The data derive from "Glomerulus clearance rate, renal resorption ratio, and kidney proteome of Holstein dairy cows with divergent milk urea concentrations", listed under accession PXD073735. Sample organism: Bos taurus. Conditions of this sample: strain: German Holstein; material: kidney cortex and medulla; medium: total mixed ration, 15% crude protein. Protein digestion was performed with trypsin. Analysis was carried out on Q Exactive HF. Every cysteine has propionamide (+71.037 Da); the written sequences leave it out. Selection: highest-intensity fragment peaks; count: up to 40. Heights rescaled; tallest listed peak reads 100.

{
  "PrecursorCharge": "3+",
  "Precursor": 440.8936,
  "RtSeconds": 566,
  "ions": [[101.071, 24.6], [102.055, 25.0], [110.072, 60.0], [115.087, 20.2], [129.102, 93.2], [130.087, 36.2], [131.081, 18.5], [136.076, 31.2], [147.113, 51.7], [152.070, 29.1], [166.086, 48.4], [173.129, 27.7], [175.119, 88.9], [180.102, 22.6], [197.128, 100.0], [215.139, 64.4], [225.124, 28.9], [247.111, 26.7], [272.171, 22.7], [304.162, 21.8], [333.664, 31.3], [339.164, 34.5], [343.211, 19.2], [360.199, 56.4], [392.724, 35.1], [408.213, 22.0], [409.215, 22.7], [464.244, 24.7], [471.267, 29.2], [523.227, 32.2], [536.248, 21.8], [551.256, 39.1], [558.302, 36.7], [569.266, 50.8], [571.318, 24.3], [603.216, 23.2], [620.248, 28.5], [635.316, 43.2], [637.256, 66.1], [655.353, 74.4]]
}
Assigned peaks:
  175.119 y1
  272.171 y2
  343.211 y3
  471.267 y4
  558.302 y5
  655.353 y6
  569.266 b6
  333.664 b7^2
  551.256 b6-18
  173.129 a2
  339.164 internal SGPP
  101.071 immonium Q
  110.072 immonium H
Top candidate: TVHSSGPPSQAPR
Posterior probability: 99%
Modifications: none
Calculated mass: 1319.6582 Da
Precursor error: +0.6 ppm
Bond coverage: 7 of 12
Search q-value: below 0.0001
Taxon: Bos taurus
Observed mass: 1319.659 Da